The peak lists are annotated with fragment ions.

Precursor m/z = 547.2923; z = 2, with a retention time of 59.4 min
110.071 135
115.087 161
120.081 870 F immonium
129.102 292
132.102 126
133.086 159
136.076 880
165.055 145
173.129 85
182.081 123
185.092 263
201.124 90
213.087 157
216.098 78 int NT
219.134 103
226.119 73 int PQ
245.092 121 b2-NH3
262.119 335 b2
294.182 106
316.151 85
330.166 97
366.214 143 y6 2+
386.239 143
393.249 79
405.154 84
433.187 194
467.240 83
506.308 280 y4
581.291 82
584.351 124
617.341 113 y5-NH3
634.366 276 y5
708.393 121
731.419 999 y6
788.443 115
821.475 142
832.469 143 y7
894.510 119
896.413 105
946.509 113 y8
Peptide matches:
* FNTPQALRF (confidence 0.99)
PTMs: none
Precursor error: -1.4 ppm
Backbone bonds with an ion: 5 of 8
Observed mass: 1092.570 Da

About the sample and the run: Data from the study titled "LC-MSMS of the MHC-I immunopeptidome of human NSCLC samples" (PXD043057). The sample comes from Homo sapiens. The analysis was done without digesting the sample with a protease. Mass spectrometer: orbitrap.